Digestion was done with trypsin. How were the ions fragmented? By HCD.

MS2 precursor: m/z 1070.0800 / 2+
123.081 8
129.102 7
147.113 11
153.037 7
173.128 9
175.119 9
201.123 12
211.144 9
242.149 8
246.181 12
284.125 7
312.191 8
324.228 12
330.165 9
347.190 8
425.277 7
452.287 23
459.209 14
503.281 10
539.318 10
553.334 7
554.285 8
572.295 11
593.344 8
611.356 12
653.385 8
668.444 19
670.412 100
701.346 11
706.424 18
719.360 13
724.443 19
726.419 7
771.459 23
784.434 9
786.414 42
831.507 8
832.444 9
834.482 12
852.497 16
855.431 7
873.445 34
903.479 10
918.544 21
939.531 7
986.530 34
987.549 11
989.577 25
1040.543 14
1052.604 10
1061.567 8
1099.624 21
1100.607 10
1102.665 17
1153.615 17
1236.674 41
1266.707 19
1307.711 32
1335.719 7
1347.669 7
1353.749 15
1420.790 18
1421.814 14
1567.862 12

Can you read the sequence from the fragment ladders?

The precursor appears at m/z 1070.0800 with charge 2+; its neutral mass is 2138.145 Da.

Take water plus a proton (19.018) as the start and read the y series from the C-terminus:
y1 147.113: +128.095 = K
y2 246.181: +99.068 = V
y ion 503.281: +257.100 = a gap consistent with A + W, or C(+57.02) + P, or E + Q
y ion 786.414: +283.133 = a gap consistent with P + W
y ion 873.445: +87.031 = S
y ion 986.530: +113.085 = L/I
y ion 1099.624: +113.094 = L/I
y ion 1236.674: +137.050 = H
y ion 1307.711: +71.037 = A
y ion 1420.790: +113.079 = L/I
y ion 1567.862: +147.072 = F
What is left from the last y ion to MH+: 571.29 = unidentified residues

Series: b; read from: N-terminus; start: a proton (1.007):
b2 201.123: +200.116 = a gap consistent with L/I + S, or T + V
b3 330.165: +129.042 = a mass that would fit E
b4 459.209: +129.044 = E
b5 572.295: +113.086 = L/I
b6 719.360: +147.065 = F
b7 832.444: +113.084 = L/I
b8 903.479: +71.035 = A
b9 1040.543: +137.064 = H
b10 1153.615: +113.072 = L/I
b11 1266.707: +113.092 = L/I
b12 1353.749: +87.042 = S

The steps fix <200.116><129.042>ELFLAHLLS<283.133><257.100>VK, where a mass stands for residues that they leave open. Leu and Ile weigh the same, so both are written L.

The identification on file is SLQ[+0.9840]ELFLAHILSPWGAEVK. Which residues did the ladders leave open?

200.116 = SL (calculated 200.116)
129.042 = Q[+0.9840] (calculated 129.043)
283.133 = PW (calculated 283.132)
257.100 = GAE (calculated 257.101)
The peptide's calculated mass is 2138.141 Da.

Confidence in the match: confident
Peaks accounted for:
y1-18: 129.102
y1: 147.113
a2: 173.128
b2: 201.123
y2: 246.181
b3: 330.165
b4: 459.209
y5: 503.281
b5-18: 554.285
b5: 572.295
b6-18: 701.346
b6: 719.360
y14(2+): 784.434
y7: 786.414
b7: 832.444
y8-18: 855.431
y8: 873.445
b8: 903.479
y9: 986.530
b9: 1040.543
precursor-17(2+): 1061.567
y10: 1099.624
b10: 1153.615
y11: 1236.674
b11: 1266.707
y12: 1307.711
b12-18: 1335.719
b12: 1353.749
y13: 1420.790
y14: 1567.862